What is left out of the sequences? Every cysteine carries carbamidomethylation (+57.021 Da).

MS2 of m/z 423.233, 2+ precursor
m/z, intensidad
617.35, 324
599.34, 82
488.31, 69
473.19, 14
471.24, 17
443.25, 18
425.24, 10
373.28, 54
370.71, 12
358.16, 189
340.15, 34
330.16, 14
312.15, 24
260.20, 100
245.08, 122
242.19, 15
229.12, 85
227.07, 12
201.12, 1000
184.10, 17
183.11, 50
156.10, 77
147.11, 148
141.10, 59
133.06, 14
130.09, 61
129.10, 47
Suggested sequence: EDIDLLK
Confidence in the match: 60%
Competing matches: DIEDLIK (confidence 5%); DLEDLLK (confidence 5%); DIEDILK (confidence 5%)
Precursor neutral mass: 844.451 Da
Peak labels under the best match: 358.16 [b3] | 147.11 [y1] | 245.08 [b2] | 260.20 [y2] | 488.31 [y4] | 130.09 [y1-NH3] | 373.28 [y3] | 129.10 [y1-H2O] | 340.15 [b3-H2O] | 242.19 [y2-H2O] | 330.16 [a3] | 473.19 [b4] | 227.07 [b2-H2O]

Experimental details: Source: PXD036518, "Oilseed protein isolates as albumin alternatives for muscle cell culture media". Conditions of this sample: organism: Glycine max; material: soybean protein isolate; extract: alkaline extraction, acid precipitation, soluble at pH 7.2, ultrafiltration 3 kDa. The peptides result from digestion with trypsin. The spectra come from Orbitrap Exploris 480, and fragmentation was by HCD.